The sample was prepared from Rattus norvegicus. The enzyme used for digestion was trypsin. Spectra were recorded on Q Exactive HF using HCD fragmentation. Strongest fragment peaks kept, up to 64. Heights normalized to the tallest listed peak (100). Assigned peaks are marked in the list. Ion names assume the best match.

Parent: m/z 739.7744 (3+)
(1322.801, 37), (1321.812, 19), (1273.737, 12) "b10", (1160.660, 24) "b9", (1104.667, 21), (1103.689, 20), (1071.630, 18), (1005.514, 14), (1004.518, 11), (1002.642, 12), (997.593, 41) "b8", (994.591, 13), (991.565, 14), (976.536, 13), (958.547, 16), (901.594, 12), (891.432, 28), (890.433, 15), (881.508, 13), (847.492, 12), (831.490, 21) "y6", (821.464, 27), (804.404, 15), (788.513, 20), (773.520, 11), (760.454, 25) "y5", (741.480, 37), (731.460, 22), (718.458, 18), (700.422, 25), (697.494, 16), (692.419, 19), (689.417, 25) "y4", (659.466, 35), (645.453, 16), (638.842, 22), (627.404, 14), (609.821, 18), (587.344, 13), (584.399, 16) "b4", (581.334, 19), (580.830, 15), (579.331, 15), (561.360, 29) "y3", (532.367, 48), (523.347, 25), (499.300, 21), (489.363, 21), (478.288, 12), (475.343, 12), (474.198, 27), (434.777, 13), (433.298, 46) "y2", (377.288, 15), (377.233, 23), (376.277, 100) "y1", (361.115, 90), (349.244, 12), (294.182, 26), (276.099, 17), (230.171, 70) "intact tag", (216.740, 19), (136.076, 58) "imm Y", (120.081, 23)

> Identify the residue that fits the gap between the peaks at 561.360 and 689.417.
Peak-to-peak difference 128.057; matches glutamine (Q), residue mass 128.059.

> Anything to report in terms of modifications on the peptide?
Yes, record a TMT 6/10/11-plex tag on the N-terminus and a TMT 6/10/11-plex tag on K17.

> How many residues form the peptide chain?
Length: 17 residues.

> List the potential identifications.
1. (+229.16)-GLALLNGEYLLAAQQGK(+229.16) | 0.99
Probable co-eluting peptide: (+229.16)-FTTLEGLLK(+229.16), charge 2, m/z 740.46; its peaks: b2 478.29, y2 489.36, y4 659.47, b4 692.42, y5 788.51, b5 821.46, y6 901.59, b7 991.57, y7 1002.64, y8 1103.69